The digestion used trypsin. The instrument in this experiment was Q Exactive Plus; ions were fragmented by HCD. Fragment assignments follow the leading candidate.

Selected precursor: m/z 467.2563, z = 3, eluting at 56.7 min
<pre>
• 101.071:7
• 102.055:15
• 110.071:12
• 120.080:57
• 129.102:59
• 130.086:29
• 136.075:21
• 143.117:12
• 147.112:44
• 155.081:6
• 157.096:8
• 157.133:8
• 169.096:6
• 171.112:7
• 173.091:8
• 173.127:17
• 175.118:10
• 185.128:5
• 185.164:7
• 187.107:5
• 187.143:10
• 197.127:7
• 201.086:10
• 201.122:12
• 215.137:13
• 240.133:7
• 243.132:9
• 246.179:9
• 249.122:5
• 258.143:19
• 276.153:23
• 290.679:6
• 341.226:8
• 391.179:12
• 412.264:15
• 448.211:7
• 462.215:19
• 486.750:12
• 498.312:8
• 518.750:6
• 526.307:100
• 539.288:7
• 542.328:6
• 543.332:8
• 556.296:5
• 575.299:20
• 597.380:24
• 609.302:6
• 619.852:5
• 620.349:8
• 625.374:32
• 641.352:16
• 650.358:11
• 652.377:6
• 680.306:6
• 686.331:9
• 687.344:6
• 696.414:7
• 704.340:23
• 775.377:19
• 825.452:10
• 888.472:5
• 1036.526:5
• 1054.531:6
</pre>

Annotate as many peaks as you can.
147.112 (y1); 276.153 (y2); 391.179 (y3); 462.215 (y4); 575.299 (y5); 704.340 (y6); 775.377 (y7); 341.226 (b3); 412.264 (b4); 526.307 (b5); 625.374 (b6); 696.414 (b7); 825.452 (b8); 129.102 (y1-H2O); 130.086 (y1-NH3); 258.143 (y2-H2O); 686.331 (y6-H2O); 498.312 (a5); 597.380 (a6); 143.117 (internal VA-CO); 157.133 (internal IA-CO); 171.112 (internal VA); 173.091 (internal AE-CO); 185.128 (internal IA); 201.086 (internal AE); 215.137 (internal EL-CO); 243.132 (internal EL); 102.055 (imm E)

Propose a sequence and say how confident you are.
1) RIAANVAELADEK (99%)

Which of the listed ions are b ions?
b3, b4, b5, b6, b7 and b8.

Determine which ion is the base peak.
The ion observed at m/z 526.307 is b5. It represents the first 5 residues (RIAAN), charge 1+.